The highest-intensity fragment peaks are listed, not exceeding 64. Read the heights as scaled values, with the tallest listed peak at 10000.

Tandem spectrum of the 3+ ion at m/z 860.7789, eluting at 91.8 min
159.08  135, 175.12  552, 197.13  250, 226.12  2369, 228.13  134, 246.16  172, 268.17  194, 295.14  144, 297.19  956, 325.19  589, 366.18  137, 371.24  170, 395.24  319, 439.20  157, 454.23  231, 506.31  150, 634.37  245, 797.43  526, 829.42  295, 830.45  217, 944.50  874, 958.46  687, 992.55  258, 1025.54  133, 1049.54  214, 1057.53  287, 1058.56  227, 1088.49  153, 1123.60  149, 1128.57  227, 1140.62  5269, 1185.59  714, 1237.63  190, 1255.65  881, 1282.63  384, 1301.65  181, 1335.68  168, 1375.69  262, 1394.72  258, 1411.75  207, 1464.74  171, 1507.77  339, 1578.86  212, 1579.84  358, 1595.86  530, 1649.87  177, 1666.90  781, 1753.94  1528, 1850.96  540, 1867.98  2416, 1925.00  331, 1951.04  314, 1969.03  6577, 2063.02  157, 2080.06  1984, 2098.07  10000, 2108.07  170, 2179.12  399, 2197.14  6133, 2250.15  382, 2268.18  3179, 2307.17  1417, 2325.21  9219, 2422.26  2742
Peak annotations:
175.12	y1
246.16	y2
506.31	y4
634.37	y5
797.43	y6
944.50	y7
1140.62	y9
1255.65	y10
1411.75	y11
1595.86	y13
1666.90	y14
1753.94	y15
1867.98	y16
1969.03	y17
2098.07	y18
1049.54	y18++
2197.14	y19
2268.18	y20
2325.21	y21
2422.26	y22
159.08	b2
1123.60	y9-NH3
1237.63	y10-H2O
1394.72	y11-NH3
1578.86	y13-NH3
1649.87	y14-NH3
1850.96	y16-NH3
1951.04	y17-H2O
2080.06	y18-H2O
2179.12	y19-H2O
2250.15	y20-H2O
2307.17	y21-H2O
295.14	b4-H2O
366.18	b5-H2O
228.13	a3
197.13	internal PV
226.12	internal APG
325.19	internal PGAV
439.20	internal FYQ
454.23	internal PGAVE
Rank 1: SAPGAVETNSAALRDPVFYQFIAR
Match confidence: very strong
Modifications: none | Formula: C116H178N32O35 | Theoretical neutral mass: 2579.3132 Da | Mass error: +0.6 ppm | Matched intensity: 89% | Cleavages seen: 19 of 23 | Neutral mass: 2579.315 Da | Residues the ladder does not order: S1-A2, A12-L13, P16-V17, F21-I22

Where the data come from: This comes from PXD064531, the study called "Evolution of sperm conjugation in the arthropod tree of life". Sample details: organism: Cuerna striata; material: spermatostyles (pooled from several males); extract: SDS-PAGE gel slice, in-gel tryptic digest; fraction: gel slice 3. The proteins had been digested by trypsin. The measurements were made on Orbitrap Fusion Lumos.